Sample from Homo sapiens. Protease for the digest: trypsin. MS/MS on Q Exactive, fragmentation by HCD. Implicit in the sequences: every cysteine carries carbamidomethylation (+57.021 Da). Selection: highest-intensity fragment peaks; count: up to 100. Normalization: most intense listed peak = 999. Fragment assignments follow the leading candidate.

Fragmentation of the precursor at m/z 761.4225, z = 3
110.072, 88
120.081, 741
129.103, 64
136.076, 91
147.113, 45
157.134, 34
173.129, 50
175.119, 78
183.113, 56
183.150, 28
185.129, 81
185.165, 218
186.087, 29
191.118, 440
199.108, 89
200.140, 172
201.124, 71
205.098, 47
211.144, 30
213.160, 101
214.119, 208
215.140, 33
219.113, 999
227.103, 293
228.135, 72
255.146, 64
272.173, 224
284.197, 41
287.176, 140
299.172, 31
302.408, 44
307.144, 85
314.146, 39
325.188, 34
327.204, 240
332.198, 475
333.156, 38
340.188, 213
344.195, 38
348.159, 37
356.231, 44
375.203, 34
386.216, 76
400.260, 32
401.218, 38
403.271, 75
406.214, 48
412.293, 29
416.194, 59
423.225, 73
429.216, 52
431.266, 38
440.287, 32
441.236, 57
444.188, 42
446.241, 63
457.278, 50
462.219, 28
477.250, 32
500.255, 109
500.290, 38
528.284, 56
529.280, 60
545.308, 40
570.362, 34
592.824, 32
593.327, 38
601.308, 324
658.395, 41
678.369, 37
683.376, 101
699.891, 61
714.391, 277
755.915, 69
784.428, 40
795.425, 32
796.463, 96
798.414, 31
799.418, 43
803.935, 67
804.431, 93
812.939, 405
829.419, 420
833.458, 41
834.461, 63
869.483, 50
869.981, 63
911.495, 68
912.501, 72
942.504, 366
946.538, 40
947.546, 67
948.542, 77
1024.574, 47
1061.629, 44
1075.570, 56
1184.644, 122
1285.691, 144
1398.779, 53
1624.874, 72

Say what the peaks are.
y1 +R	175.119
y2 +P	272.173
y3 +N	386.216
y4 +N	500.255
y5 +T	601.308
y6 +I	714.391
y7 +D	829.419
y8 +L	942.504
y9 +K[GG]	1184.644
y9(2+)	592.824
y10 +T	1285.691
y11 +L	1398.779
y11(2+)	699.891
y13 +PE	1624.874
y13(2+)	812.939
y14(2+) +L	869.483
b2 +FA	219.113
b3 +L	332.198
b4 +V	431.266
b5 +N	545.308
b6 +L	658.395
y2-17	255.146
y13-18(2+)	803.935
y13-17(2+)	804.431
b5-17	528.284
a2	191.118
a4	403.271
int AL-28	157.134
int LP-28	183.150
int AL	185.129
int LV-28	185.165
int PE-28	199.108
int NL-28	200.140
int LP	211.144
int LV	213.160
int VN	214.119
int LT	215.140
int PE	227.103
int NL	228.135
int ALV	284.197
int NLP	325.188
int LVN	327.204
int LPE	340.188
int TK[GG]	344.195
int K[GG]L	356.231
int LVNL	440.287
int PELT	441.236
int LTK[GG]	457.278
int LTK[GG]L	570.362
int PELTK[GG]	683.376
int PELTK[GG]L	796.463
Imm-F	120.081
y9(2+) iso1	593.327
y14(2+) iso1	869.981

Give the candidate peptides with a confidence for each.
FALVNLPELTK[GG]LDITNNPR, 99%
Apparently also in the isolation window: FGANAILGVSLAVCK [z=2] - y1 147.113, b2 205.098, y2 307.144, y3 406.214, y4 477.250, y8 833.458, y9 946.538